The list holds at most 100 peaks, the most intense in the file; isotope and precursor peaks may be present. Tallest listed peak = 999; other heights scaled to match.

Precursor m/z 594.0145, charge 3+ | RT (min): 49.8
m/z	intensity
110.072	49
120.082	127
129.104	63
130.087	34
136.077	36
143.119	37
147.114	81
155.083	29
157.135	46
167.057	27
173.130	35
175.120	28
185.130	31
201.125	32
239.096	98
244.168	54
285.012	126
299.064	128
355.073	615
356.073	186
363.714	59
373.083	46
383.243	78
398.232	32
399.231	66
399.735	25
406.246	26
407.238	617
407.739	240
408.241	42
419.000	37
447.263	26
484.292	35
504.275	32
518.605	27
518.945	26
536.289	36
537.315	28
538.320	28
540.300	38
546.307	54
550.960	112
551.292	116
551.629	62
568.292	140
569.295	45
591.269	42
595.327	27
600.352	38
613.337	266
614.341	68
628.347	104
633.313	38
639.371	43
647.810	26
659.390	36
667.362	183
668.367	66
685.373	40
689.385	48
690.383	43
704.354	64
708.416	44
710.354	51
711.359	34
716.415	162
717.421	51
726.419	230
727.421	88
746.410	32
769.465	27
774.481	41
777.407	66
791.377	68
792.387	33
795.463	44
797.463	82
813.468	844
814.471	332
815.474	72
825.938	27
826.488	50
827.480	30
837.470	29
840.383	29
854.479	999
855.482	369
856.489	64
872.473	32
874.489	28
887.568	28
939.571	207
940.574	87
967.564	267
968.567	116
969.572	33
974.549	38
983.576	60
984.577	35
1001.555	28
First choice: RVVEELAGLPGLYHVK
Confidence: 99%
Intensity explained: 68%
Bond coverage: 11 of 15
Protein match: Tigger transposable element-derived protein 3 (TIGD3, Q6B0B8)
Species: Homo sapiens
Order taken from the database: R1-E4, H14-V15
Peak assignments: 110.072: imm H; 120.082: b2-NH3^2+; 129.104: y1-H2O; 130.087: y1-NH3; 136.077: imm Y; 147.114: y1; 155.083: internal-PG; 157.135: internal-LA-CO; 185.130: internal-LA; 363.714: b6^2+; 383.243: y3; 399.231: b7^2+; 399.735: b7^2+ 13C; 407.238: y7^2+; 407.739: y7^2+ 13C; 408.241: y7^2+ 13C2; 484.292: b4; 546.307: y4; 568.292: internal-PGLYH; 569.295: internal-PGLYH 13C; 613.337: b5; 614.341: b5 13C; 659.390: y5; 667.362: internal-PGLYHV; 668.367: internal-PGLYHV 13C; 708.416: b6-H2O; 716.415: y6; 717.421: y6 13C; 726.419: b6; 727.421: b6 13C; 769.465: a7; 797.463: b7; 813.468: y7; 814.471: y7 13C; 815.474: y7 13C2; 826.488: a8; 854.479: b8; 855.482: b8 13C; 856.489: b8 13C2; 939.571: a9; 940.574: a9 13C; 967.564: b9; 968.567: b9 13C; 969.572: b9 13C2; 983.576: y9; 984.577: y9 13C

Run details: Biological source: Homo sapiens. Frag. method: HCD.